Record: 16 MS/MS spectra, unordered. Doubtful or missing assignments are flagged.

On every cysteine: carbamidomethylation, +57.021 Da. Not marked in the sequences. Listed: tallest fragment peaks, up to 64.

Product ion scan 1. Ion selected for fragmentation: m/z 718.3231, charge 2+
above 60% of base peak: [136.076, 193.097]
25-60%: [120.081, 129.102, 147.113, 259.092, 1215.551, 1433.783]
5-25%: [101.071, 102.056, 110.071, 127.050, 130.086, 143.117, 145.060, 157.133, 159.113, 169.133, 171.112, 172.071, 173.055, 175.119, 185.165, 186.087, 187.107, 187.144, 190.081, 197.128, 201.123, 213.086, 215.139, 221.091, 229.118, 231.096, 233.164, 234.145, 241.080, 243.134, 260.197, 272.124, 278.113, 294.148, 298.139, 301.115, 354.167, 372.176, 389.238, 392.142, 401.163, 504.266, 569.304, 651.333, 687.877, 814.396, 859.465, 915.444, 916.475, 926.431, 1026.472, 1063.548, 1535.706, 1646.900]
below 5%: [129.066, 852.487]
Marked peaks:
- 147.11: y1
- 260.20: y2
- 389.24: y3
- 504.27: y4
- 651.33: y5
- 814.40: y6
- 915.44: y7
- 1215.55: y10
- 221.09: b2
- 278.11: b3
- 129.10: y1-H2O
- 130.09: y1-NH3
- 1026.47: y8-NH3
- 193.10: a2
- 145.06: int(GD-CO)
- 173.06: int(GD)
- 215.14: int(EI-CO)
- 243.13: int(EI)
- 301.12: int(GDQ)
- 392.14: int(FDE)
- 101.07: Q immonium
- 102.06: E immonium
- 120.08: F immonium
- 136.08: Y immonium
Match: GYGDQTYFDEIK (confidence 99%)
Modifications: none; Elemental formula: C65H90N14O23; Calculated monoisotopic mass: 1434.6303 Da; Source protein: Transcription elongation factor SPT6 (supt6h, Q8UVK2); Taxon: Danio rerio; Precursor neutral mass: 1434.632 Da

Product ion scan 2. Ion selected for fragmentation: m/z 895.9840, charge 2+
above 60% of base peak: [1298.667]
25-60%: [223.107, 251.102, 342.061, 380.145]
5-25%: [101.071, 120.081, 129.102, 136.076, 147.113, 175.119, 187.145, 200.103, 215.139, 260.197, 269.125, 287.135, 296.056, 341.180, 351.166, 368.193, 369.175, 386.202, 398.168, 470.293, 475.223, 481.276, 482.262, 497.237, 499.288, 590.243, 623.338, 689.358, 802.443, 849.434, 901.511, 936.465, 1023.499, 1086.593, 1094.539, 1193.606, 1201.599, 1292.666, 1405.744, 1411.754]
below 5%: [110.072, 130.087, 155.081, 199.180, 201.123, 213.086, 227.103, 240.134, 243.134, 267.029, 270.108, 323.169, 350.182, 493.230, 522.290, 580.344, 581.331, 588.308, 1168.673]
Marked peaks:
- 147.11: y1
- 260.20: y2
- 522.29: y4
- 623.34: y5
- 849.43: y7
- 936.47: y8
- 1023.50: y9
- 1094.54: y10
- 1193.61: y11
- 1292.67: y12
- 1405.74: y13
- 200.10: b2
- 287.14: b3
- 386.20: b4
- 499.29: b5
- 129.10: y1-H2O
- 130.09: y1-NH3
- 588.31: y11-H2O 2+
- 269.13: b3-H2O
- 270.11: b3-NH3
- 368.19: b4-H2O
- 369.18: b4-NH3
- 481.28: b5-H2O
- 482.26: b5-NH3
- 580.34: b6-H2O
- 581.33: b6-NH3
- 101.07: a1
- 590.24: int(PETFD)
- 120.08: F immonium
Match: QASVIVVASSPETFDLK (confidence 99%)
Modifications: none; Elemental formula: C80H131N19O27; Calculated monoisotopic mass: 1789.9462 Da; Source protein: Vitellogenin 3, phosvitinless isoform X1 (vtg3, A0AC58GPD5); Taxon: Danio rerio; Precursor neutral mass: 1789.953 Da

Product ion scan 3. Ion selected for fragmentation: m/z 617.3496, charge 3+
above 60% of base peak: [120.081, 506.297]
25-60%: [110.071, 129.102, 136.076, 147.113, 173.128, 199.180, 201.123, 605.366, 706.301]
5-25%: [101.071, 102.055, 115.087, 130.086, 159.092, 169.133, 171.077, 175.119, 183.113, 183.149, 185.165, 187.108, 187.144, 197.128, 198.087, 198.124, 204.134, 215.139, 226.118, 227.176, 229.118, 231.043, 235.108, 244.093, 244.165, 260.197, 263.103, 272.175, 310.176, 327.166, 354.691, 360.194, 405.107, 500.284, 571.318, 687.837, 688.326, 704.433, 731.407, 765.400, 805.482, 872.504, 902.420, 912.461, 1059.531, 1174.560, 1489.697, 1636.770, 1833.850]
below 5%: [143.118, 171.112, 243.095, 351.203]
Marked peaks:
- 147.11: y1
- 310.18: y2
- 506.30: y4
- 605.37: y5
- 704.43: y6
- 805.48: y7
- 227.18: b2
- 129.10: y1-H2O
- 130.09: y1-NH3
- 199.18: a2
- 327.17: int(PQT)
- 360.19: int(PVY)
- 706.30: int(PQTTYD)
- 101.07: Q immonium
- 136.08: Y immonium
Match: LIPQTTYDITVVPVYK (confidence 90%)
Modifications: none; Elemental formula: C88H140N18O25; Calculated monoisotopic mass: 1849.0237 Da; Source protein: Collagen alpha-1(XII) chain (col12a1a, A0AB32TBL0); Taxon: Danio rerio; Precursor neutral mass: 1849.027 Da

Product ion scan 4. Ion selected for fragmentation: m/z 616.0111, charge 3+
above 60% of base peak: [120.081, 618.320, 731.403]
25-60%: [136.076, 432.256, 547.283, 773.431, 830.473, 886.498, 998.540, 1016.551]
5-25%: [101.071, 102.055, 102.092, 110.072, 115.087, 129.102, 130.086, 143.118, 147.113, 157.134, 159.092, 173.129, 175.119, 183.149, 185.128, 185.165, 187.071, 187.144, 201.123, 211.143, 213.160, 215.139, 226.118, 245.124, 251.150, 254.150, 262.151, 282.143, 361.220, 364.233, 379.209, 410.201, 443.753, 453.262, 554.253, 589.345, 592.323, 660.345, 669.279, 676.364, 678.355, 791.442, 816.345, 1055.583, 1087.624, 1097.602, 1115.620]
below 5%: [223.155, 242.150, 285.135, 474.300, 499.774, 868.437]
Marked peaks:
- 175.12: y1
- 262.15: y2
- 361.22: y3
- 432.26: y4
- 547.28: y5
- 618.32: y6
- 731.40: y7
- 830.47: y8
- 1055.58: y10
- 187.07: b2
- 678.36: b6
- 791.44: b7
- 1016.55: b9
- 1115.62: b10
- 245.12: y2-NH3
- 282.14: b3-H2O
- 410.20: b4-H2O
- 660.35: b6-H2O
- 773.43: b7-H2O
- 998.54: b9-H2O
- 499.77: b9-H2O 2+
- 1097.60: b10-H2O
- 102.06: a1
- 1087.62: a10
- 157.13: int(LA-CO)
- 183.15: int(LP-CO)
- 185.13: int(LA)
- 185.17: int(VL-CO)
- 211.14: int(LP)
- 213.16: int(VL)
- 223.16: int(LH-CO)
- 226.12: int(PQ)
- 242.15: int(LQ)
- 251.15: int(LH)
- 364.23: int(LHL)
- 379.21: int(QLH)
- 101.07: Q immonium
- 110.07: H immonium
Match: EGLQLHLPQVLADAVSR (confidence 99%)
Modifications: none; Elemental formula: C81H136N24O25; Calculated monoisotopic mass: 1845.0108 Da; Precursor neutral mass: 1845.011 Da

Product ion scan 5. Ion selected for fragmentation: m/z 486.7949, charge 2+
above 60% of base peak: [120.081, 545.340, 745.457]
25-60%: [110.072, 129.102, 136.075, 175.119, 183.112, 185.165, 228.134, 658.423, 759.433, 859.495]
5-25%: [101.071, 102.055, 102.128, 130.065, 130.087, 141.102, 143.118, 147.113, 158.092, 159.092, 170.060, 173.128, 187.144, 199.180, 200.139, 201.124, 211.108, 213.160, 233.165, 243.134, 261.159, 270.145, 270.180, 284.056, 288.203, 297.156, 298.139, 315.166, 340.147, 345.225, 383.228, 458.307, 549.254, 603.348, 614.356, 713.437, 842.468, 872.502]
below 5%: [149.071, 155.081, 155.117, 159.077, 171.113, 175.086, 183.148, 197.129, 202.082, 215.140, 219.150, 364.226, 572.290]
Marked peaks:
- 175.12: y1
- 288.20: y2
- 345.23: y3
- 458.31: y4
- 545.34: y5
- 658.42: y6
- 745.46: y7
- 859.50: y8
- 228.13: b2
- 315.17: b3
- 158.09: y1-NH3
- 364.23: y7-H2O 2+
- 842.47: y8-NH3
- 211.11: b2-NH3
- 297.16: b3-H2O
- 298.14: b3-NH3
- 200.14: a2
- 143.12: int(IG-CO)
- 171.11: int(IG)
- 173.13: int(SL-CO)
- 183.11: int(SL-H2O)
- 201.12: int(SL)
- 202.08: int(NS)
Match: LNSLSIGLR (confidence 99%)
Modifications: none; Elemental formula: C42H77N13O13; Calculated monoisotopic mass: 971.5764 Da; Source protein: Delta-1-pyrroline-5-carboxylate synthase (aldh18a1, A0A8M3B4R7); Taxon: Danio rerio; Precursor neutral mass: 971.575 Da

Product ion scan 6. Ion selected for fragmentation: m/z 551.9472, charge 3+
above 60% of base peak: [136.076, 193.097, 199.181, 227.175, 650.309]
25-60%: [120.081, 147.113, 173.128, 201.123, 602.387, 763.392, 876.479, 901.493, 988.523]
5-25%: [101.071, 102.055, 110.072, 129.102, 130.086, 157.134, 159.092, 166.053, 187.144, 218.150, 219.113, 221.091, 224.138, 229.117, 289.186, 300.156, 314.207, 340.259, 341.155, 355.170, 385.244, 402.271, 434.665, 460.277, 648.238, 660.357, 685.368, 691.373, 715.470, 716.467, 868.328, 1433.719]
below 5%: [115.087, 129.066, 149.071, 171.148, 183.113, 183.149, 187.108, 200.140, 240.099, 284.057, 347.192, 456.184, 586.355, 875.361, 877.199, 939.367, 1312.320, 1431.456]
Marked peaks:
- 147.11: y1
- 218.15: y2
- 289.19: y3
- 402.27: y4
- 602.39: y6
- 715.47: y7
- 1433.72: y13
- 221.09: b2
- 868.33: b7
- 434.67: b7 2+
- 939.37: b8
- 129.10: y1-H2O
- 130.09: y1-NH3
- 200.14: y2-H2O
- 201.12: y2-NH3
- 385.24: y4-NH3
- 875.36: b8-CH4SO
- 193.10: a2
- 300.16: int(DAI)
- 314.21: int(ISI)
- 136.08: Y immonium
Match: GYDM[+15.9949]RNDAISILAAK (confidence 99%)
Modifications: oxidation on M4; Elemental formula: C70H116N20O24S; Calculated monoisotopic mass: 1652.8192 Da; Source protein: Nebulin isoform X1 (neb, A0AC58GGB3); Taxon: Danio rerio; Precursor neutral mass: 1652.820 Da

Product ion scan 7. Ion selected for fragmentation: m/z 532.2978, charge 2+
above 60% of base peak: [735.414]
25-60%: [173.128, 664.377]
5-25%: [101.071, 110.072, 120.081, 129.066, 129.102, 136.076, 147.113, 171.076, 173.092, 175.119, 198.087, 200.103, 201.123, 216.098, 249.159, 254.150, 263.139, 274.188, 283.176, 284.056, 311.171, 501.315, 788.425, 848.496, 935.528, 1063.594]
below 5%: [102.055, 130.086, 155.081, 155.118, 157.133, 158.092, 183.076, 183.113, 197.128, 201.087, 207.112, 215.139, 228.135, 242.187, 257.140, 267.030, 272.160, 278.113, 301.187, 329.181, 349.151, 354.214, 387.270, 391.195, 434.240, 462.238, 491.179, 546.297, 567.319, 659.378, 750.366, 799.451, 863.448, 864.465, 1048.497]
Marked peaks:
- 175.12: y1
- 274.19: y2
- 387.27: y3
- 501.32: y4
- 664.38: y5
- 735.41: y6
- 848.50: y7
- 935.53: y8
- 129.07: b2
- 216.10: b3
- 329.18: b4
- 158.09: y1-NH3
- 198.09: b3-H2O
- 311.17: b4-H2O
- 101.07: a2
- 301.19: a4
- 1063.59: parent
- 173.13: int(SL-CO)
- 183.11: int(SL-H2O)
- 201.12: int(SL)
- 228.14: int(NI)
- 254.15: int(ASL-H2O)
- 272.16: int(ASL)
- 278.11: int(YN)
- 349.15: int(AYN)
- 391.20: int(YNI)
- 462.24: int(LAYN)
- 136.08: Y immonium
Match: GASLAYNIVR (confidence 99%)
Modifications: none; Elemental formula: C47H78N14O14; Calculated monoisotopic mass: 1062.5822 Da; Source protein: Retinoid isomerohydrolase (rpe65a, Q6PBW5); Taxon: Danio rerio; Precursor neutral mass: 1062.581 Da

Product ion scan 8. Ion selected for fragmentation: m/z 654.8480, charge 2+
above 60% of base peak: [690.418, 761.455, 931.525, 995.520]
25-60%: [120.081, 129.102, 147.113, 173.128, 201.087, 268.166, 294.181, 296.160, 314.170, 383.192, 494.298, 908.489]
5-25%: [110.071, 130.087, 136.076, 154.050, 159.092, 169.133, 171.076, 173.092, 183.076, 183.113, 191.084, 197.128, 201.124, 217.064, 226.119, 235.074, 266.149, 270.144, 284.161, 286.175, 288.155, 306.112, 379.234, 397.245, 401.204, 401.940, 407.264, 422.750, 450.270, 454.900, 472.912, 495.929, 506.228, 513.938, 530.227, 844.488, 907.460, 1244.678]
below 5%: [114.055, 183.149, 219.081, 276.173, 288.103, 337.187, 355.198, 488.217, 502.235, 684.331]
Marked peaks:
- 147.11: y1
- 294.18: y2
- 407.26: y3
- 494.30: y4
- 690.42: y6
- 761.46: y7
- 908.49: y8
- 995.52: y9
- 114.06: b1
- 201.09: b2
- 314.17: b3
- 401.20: b4
- 129.10: y1-H2O
- 130.09: y1-NH3
- 276.17: y2-H2O
- 844.49: y8-CH4SO
- 931.53: y9-CH4SO
- 183.08: b2-H2O
- 296.16: b3-H2O
- 383.19: b4-H2O
- 530.23: b5-H2O
- 173.09: a2
- 286.18: a3
- 169.13: int(PV-CO)
- 173.13: int(SL-CO)
- 183.11: int(SL-H2O)
- 191.08: int(M[+15.9949]A-CO)
- 197.13: int(PV)
- 201.12: int(SL)
- 217.06: int(SM[+15.9949]-H2O)
- 219.08: int(M[+15.9949]A)
- 235.07: int(SM[+15.9949])
- 266.15: int(PVS-H2O)
- 268.17: int(APV)
- 270.14: int(SLS-H2O)
- 284.16: int(PVS)
- 288.10: int(SM[+15.9949]A-H2O)
- 288.16: int(SLS)
- 306.11: int(SM[+15.9949]A)
- 355.20: int(APVS)
- 397.25: int(PVSI)
- 120.08: F immonium
Match: [+42.0106]-ASLSM[+15.9949]APVSIFK (confidence 99%)
Modifications: acetylation on the N-terminus and oxidation on M5; Elemental formula: C59H97N13O18S; Calculated monoisotopic mass: 1307.6795 Da; Source protein: T-complex protein 1 subunit beta (cct2, Q6PBW6); Taxon: Danio rerio; Precursor neutral mass: 1307.681 Da

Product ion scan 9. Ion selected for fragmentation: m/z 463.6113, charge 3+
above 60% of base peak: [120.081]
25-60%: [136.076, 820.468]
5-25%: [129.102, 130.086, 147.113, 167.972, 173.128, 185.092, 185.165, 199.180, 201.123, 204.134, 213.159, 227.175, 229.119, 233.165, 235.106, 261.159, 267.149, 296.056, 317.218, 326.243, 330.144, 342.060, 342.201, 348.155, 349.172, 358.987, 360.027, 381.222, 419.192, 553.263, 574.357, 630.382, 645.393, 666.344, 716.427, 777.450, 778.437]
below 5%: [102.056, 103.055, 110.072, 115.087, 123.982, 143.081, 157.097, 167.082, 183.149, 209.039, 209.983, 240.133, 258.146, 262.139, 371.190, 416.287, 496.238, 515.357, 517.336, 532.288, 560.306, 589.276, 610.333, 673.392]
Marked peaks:
- 147.11: y1
- 204.13: y2
- 317.22: y3
- 517.34: y5
- 574.36: y6
- 645.39: y7
- 716.43: y8
- 532.29: y11 2+
- 213.16: b2
- 326.24: b3
- 673.39: b6
- 129.10: y1-H2O
- 130.09: y1-NH3
- 185.17: a2
- 240.13: int(GSI-H2O)
- 258.15: int(GSI)
- 330.14: int(PSY-H2O)
- 348.16: int(PSY)
- 419.19: int(PSYA)
- 136.08: Y immonium
Match: VLIPSYAAGSIIGK (confidence 99%)
Modifications: none; Elemental formula: C65H109N15O18; Calculated monoisotopic mass: 1387.8075 Da; Precursor neutral mass: 1387.812 Da

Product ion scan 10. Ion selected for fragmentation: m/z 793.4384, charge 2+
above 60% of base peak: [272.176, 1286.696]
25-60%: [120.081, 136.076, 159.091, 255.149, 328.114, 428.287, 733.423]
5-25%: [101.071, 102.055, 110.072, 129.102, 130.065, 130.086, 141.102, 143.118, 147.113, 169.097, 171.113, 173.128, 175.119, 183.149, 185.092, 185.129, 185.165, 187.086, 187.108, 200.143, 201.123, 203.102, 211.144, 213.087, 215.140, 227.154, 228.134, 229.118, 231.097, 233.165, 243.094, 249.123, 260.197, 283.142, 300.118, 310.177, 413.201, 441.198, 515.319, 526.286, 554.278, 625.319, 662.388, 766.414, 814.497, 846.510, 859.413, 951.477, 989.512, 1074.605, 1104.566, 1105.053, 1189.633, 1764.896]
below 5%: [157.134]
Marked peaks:
- 147.11: y1
- 260.20: y2
- 428.29: y4
- 515.32: y5
- 662.39: y6
- 733.42: y7
- 846.51: y8
- 1286.70: y12
- 129.10: y1-H2O
- 130.09: y1-NH3
- 272.18: a2
- 141.10: int(PA-CO)
- 157.13: int(LA-CO)
- 169.10: int(PA)
- 183.15: int(IP-CO)
- 185.09: int(SP)
- 185.13: int(LA)
- 201.12: int(DL-CO)
- 211.14: int(IP)
- 213.09: int(PD)
- 229.12: int(DL)
- 328.11: int(PDD)
- 441.20: int(IPDD)
- 554.28: int(PDDLL)
- 625.32: int(PDDLLA)
- 120.08: F immonium
- 159.09: W immonium
Match: WIPDDLLAFSPALK (confidence 99%)
Modifications: none; Elemental formula: C77H116N16O20; Calculated monoisotopic mass: 1584.8552 Da; Source protein: Cytochrome c oxidase assembly homolog 15 (yeast) (cox15, F1R355); Taxon: Danio rerio; Precursor neutral mass: 1584.862 Da

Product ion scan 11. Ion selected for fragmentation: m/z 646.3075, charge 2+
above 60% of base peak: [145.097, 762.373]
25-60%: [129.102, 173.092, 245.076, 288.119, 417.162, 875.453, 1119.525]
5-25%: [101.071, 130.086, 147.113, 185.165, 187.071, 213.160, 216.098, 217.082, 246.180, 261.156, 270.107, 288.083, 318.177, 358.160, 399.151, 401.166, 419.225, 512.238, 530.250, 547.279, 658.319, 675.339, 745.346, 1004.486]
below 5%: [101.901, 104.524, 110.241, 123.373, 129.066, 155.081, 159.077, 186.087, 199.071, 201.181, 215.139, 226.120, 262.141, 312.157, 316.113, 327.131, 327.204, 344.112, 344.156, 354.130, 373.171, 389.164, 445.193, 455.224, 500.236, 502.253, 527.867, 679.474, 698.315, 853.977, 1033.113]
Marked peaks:
- 147.11: y1
- 261.16: y2
- 318.18: y3
- 419.23: y4
- 547.28: y5
- 675.34: y6
- 762.37: y7
- 875.45: y8
- 1119.53: y10
- 173.09: b2
- 288.12: b3
- 417.16: b4
- 530.25: b5
- 745.35: b7
- 129.10: y1-H2O
- 130.09: y1-NH3
- 658.32: y6-NH3
- 155.08: b2-H2O
- 270.11: b3-H2O
- 399.15: b4-H2O
- 512.24: b5-H2O
- 145.10: a2
- 389.16: a4
- 502.25: a5
- 159.08: int(TG)
- 187.07: int(AD)
- 216.10: int(SQ)
- 217.08: int(DE-CO)
- 245.08: int(DE)
- 316.11: int(ADE)
- 344.16: int(SQQ)
- 358.16: int(DEI)
- 445.19: int(DEIS)
- 101.07: Q immonium
Match: TADEISQQTGNK (confidence 99%)
Modifications: none; Elemental formula: C51H86N16O23; Calculated monoisotopic mass: 1290.6052 Da; Source protein: 2,4-dienoyl-CoA reductase [(3E)-enoyl-CoA-producing], mitochondrial (decr1, A0A8M1N0E2); Taxon: Danio rerio; Precursor neutral mass: 1290.600 Da

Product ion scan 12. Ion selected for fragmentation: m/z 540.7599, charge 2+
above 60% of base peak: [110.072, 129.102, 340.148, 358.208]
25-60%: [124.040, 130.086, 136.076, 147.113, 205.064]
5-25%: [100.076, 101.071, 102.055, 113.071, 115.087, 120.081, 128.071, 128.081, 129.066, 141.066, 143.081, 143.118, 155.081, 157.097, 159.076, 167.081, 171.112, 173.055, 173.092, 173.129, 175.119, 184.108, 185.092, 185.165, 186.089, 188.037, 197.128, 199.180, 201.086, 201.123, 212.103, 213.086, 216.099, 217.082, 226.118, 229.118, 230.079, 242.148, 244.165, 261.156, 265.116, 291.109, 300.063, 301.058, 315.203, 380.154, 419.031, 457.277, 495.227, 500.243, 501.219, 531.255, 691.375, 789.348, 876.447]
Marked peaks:
- 147.11: y1
- 261.16: y2
- 358.21: y3
- 457.28: y4
- 691.38: y6
- 205.06: b2
- 129.10: y1-H2O
- 130.09: y1-NH3
- 141.07: b2-CH4SO
- 101.07: Q immonium
- 136.08: Y immonium
Match: GM[+15.9949]GQAYVPNK (confidence 99%)
Modifications: oxidation on M2; Elemental formula: C46H73N13O15S; Calculated monoisotopic mass: 1079.5070 Da; Source protein: Gelsolin (gsnb, F1QQQ5); Taxon: Danio rerio; Precursor neutral mass: 1079.505 Da

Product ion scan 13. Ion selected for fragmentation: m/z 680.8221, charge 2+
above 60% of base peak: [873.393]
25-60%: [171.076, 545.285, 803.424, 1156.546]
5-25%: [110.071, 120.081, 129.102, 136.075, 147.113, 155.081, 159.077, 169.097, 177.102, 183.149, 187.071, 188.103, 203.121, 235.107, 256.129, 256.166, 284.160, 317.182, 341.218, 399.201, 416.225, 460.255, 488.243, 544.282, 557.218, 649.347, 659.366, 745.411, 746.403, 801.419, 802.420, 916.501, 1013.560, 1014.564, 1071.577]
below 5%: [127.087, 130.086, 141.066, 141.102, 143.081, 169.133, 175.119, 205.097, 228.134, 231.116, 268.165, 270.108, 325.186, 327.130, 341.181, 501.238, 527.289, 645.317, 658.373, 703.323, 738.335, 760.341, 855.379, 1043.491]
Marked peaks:
- 147.11: y1
- 488.24: y4
- 501.24: y9 2+
- 231.12: b2
- 873.39: b8
- 129.10: y1-H2O
- 130.09: y1-NH3
- 855.38: b8-H2O
- 203.12: a2
Match: MVEPSSELPDEK (confidence 40%); else another sequence or form (confidence 60%)
Precursor neutral mass: 1359.630 Da

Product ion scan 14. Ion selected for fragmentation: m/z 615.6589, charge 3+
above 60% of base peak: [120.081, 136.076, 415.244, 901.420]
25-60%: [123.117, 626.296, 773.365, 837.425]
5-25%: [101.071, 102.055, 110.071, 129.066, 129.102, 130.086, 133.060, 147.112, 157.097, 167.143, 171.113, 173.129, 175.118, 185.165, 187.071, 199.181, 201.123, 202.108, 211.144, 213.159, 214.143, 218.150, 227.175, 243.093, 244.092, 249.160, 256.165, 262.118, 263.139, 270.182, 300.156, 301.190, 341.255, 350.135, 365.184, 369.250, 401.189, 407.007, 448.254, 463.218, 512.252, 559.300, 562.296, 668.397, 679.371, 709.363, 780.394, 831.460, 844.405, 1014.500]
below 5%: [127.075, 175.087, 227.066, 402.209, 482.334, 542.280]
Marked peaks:
- 147.11: y1
- 218.15: y2
- 365.18: y3
- 512.25: y4
- 626.30: y5
- 773.37: y6
- 844.41: y7
- 901.42: y8
- 1014.50: y9
- 157.10: b2
- 256.17: b3
- 369.25: b4
- 482.33: b5
- 668.40: b7
- 831.46: b8
- 130.09: y1-NH3
- 201.12: y2-NH3
- 448.25: y4-CH4SO
- 562.30: y5-CH4SO
- 709.36: y6-CH4SO
- 837.43: y8-CH4SO
- 129.10: a2
- 341.26: a4
- 101.07: int(GA-CO)
- 129.07: int(GA)
- 171.11: int(LG)
- 185.17: int(VL-CO)
- 187.07: int(GE)
- 199.18: int(LL-CO)
- 213.16: int(VL)
- 227.18: int(LL)
- 262.12: int(FN)
- 270.18: int(GVL)
- 300.16: int(LGE)
- 350.14: int(GEY)
- 463.22: int(LGEY)
- 102.06: E immonium
- 120.08: F immonium
- 136.08: Y immonium
Match: VGVLLGEYLGAFNFM[+15.9949]AK (confidence 99%)
Modifications: oxidation on M15; Elemental formula: C87H133N19O23S; Calculated monoisotopic mass: 1843.9542 Da; Source protein: Epidermal retinol dehydrogenase 2 (sdr16c5b, Q7SZ49); Taxon: Danio rerio; Precursor neutral mass: 1843.955 Da

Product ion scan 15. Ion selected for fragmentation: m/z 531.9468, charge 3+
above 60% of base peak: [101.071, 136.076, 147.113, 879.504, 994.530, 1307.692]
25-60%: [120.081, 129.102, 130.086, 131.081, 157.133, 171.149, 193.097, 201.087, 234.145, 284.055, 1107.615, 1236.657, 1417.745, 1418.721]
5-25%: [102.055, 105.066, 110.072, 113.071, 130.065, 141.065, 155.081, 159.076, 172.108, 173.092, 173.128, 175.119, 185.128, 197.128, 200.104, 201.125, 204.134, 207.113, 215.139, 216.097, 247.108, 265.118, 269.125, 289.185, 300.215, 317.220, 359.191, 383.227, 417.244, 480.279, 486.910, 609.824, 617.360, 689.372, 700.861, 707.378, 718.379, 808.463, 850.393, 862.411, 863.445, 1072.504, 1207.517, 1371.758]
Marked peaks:
- 147.11: y1
- 234.15: y2
- 808.46: y7
- 879.50: y8
- 994.53: y9
- 1107.62: y10
- 1236.66: y11
- 1307.69: y12
- 718.38: y13 2+
- 159.08: b2
- 129.10: y1-H2O
- 130.09: y1-NH3
- 609.82: y11-H2O 2+
- 1417.75: y13-H2O
- 1418.72: y13-NH3
- 141.07: b2-H2O
- 269.13: b3-H2O
- 1072.50: b10-NH3
- 131.08: a2
- 172.11: int(QA-CO)
- 173.09: int(AE-CO)
- 173.13: int(SL-CO)
- 200.10: int(QA)
- 201.09: int(AE)
- 201.13: int(SL)
- 216.10: int(SQ)
- 359.19: int(ASLS)
- 101.07: Q immonium
- 102.06: E immonium
- 120.08: F immonium
Match: ASQAEIDAFRASLSK (confidence 99%)
Modifications: none; Elemental formula: C68H112N20O24; Calculated monoisotopic mass: 1592.8158 Da; Source protein: Phosphoglycerate kinase (pgk1, Q7ZV29); Taxon: Danio rerio; Precursor neutral mass: 1592.819 Da

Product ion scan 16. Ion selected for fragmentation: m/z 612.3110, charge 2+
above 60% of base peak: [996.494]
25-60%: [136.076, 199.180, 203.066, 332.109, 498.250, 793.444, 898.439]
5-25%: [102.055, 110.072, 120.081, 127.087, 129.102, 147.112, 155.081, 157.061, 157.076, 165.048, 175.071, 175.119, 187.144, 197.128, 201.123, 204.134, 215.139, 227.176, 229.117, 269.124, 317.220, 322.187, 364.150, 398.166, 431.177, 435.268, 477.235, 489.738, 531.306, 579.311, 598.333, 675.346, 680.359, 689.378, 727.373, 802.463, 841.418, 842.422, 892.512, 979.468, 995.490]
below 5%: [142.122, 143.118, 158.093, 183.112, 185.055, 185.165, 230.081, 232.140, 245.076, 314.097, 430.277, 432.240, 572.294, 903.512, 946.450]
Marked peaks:
- 147.11: y1
- 204.13: y2
- 317.22: y3
- 432.24: y4
- 579.31: y5
- 680.36: y6
- 793.44: y7
- 892.51: y8
- 203.07: b2
- 332.11: b3
- 431.18: b4
- 129.10: y1-H2O
- 185.06: b2-H2O
- 314.10: b3-H2O
- 175.07: a2
- 364.15: int(TFD)
- 477.24: int(LTFD)
- 102.06: E immonium
- 120.08: F immonium
Match: SDEVLTFDIGK (confidence 99%)
Modifications: none; Elemental formula: C54H86N12O20; Calculated monoisotopic mass: 1222.6081 Da; Source protein: Myomesin 1A (skelemin) (myom1a, A0A8M1NUG4); Taxon: Danio rerio; Precursor neutral mass: 1222.607 Da

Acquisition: The sample was taken from Danio rerio. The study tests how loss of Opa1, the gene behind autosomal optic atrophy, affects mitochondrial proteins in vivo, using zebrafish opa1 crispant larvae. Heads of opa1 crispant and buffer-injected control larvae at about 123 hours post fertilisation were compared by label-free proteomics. Peptides were produced with trypsin as the protease. These spectra were measured on Q Exactive. Multiply charged fragments may be listed at their singly charged m/z, since the data were charge-deconvoluted.